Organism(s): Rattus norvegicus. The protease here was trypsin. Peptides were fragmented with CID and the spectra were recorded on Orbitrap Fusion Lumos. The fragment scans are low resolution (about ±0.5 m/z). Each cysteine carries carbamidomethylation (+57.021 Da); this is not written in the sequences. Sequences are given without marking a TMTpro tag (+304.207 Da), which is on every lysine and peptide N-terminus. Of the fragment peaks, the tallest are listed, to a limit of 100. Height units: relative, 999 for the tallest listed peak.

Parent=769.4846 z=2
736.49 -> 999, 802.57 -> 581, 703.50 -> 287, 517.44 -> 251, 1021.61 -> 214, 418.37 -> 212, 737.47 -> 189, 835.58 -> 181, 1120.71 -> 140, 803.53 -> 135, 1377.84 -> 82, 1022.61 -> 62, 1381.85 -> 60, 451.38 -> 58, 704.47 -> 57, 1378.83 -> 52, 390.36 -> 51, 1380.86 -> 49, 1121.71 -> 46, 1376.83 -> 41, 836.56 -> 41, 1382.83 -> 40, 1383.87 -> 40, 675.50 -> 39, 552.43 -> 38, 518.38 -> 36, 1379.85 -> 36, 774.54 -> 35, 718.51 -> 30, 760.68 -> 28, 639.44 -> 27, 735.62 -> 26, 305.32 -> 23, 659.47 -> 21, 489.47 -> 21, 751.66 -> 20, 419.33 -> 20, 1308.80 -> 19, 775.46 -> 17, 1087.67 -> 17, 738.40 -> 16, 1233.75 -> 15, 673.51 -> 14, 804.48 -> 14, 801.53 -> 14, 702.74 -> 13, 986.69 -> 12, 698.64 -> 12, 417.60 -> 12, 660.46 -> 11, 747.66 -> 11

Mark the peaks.
y4 736.49
b4 802.57
b3 703.50
b2 517.44
y6 1021.61
b1 418.37
y4 13C 737.47
y5 835.58
y7 1120.71
b4 13C 803.53
y6 13C 1022.61
y1 451.38
b3 13C 704.47
a1 390.36
y7 13C 1121.71
y5 13C 836.56
a3 675.50
y2 552.43
b2 13C 518.38
a4 774.54
y4-H2O 718.51
precursor-H2O 2+ 760.68
y3 639.44
a2 489.47
b1 13C 419.33
b7 1087.67
b6 986.69

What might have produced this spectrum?
LVWVPSTK
Certainty: near certain, 99%

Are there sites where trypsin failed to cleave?
Missed cleavages: none.